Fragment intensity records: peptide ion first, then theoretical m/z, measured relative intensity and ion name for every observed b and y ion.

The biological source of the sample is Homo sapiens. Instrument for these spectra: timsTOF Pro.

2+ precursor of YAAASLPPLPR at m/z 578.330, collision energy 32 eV
482.309 95 y4
577.298 55 b6
579.361 83 y5
692.445 72 y6
779.477 45 y7
850.515 79 y8
921.552 100 y9
992.589 70 y10

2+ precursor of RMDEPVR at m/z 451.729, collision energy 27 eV
371.240 65 y3
403.176 100 b3
500.283 56 y4
532.218 69 b4
615.310 65 y5
629.271 63 b5
728.340 70 b6
746.350 78 y6

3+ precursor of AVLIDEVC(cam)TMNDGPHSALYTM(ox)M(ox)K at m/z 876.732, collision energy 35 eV
284.197 96 b3
691.808 100 y12++
900.450 33 b8
1094.506 66 b20++
1173.000 7 y20++
1210.559 51 y10
1229.542 41 y21++